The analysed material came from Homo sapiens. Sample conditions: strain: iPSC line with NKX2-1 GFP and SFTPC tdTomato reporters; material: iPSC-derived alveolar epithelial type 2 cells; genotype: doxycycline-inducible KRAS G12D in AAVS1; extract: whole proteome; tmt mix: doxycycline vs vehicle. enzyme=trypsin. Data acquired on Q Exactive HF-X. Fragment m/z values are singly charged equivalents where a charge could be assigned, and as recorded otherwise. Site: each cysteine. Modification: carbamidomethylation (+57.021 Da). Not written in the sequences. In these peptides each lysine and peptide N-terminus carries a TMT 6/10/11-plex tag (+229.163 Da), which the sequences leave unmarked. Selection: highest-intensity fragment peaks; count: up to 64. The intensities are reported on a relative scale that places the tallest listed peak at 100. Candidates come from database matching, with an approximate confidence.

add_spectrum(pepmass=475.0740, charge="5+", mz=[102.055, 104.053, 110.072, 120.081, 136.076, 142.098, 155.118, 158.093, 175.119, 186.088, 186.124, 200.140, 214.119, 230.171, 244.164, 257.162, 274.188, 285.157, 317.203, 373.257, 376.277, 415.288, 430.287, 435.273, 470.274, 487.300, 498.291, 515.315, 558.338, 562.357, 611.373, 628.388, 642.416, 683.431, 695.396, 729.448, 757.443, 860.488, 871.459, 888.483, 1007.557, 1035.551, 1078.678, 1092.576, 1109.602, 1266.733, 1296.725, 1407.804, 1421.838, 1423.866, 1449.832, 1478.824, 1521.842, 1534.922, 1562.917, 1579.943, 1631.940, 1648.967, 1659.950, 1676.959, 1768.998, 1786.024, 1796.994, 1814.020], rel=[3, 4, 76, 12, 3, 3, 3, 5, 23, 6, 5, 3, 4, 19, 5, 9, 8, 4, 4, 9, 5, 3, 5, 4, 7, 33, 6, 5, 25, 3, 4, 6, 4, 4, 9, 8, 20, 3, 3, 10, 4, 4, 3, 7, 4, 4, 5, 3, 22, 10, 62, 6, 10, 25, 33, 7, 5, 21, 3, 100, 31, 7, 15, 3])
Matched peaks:
175.119	y1 +R
274.188	y2 +V
373.257	y3 +V
487.300	y4 +N
558.338	y5 +A
695.396	y6 +H
515.315	b2 +RE
757.443	b4 +LE
888.483	b5 +M
1035.551	b6 +F
1092.576	b7 +G
1449.832	b8 +K
1562.917	b9 +L
1676.959	b10 +N
1814.020	b11 +H
158.093	y1-NH3
257.162	y2-NH3
470.274	y4-NH3
498.291	b2-NH3
611.373	b3-NH3
871.459	b5-NH3
1796.994	b11-NH3
729.448	a4
860.488	a5
1007.557	a6
1421.838	a8
1534.922	a9
1648.967	a10
1786.024	a11
186.088	int. AN
186.124	int. NV-CO
214.119	int. NV
285.157	int. ANV
415.288	int. GK
562.357	int. FGK
642.416	int. GKLN
102.055	imm E
104.053	imm M
110.072	imm H
120.081	imm F
230.171	cleaved tag
Putative peptide: RELEMFGKLNHANVVR
Probability: 0.99
Formula: C99[13C]8H177N29[15N]2O27S; Theoretical neutral mass: 2370.3360 Da; Precursor mass error: -1.0 ppm; Matched intensity: 82%; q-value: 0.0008; Protein match: Inactive tyrosine-protein kinase 7 (PTK7, Q13308); Location: 845-860; Neutral mass: 2370.334 Da; Stretches of unproven order: R1-E2, L3-E4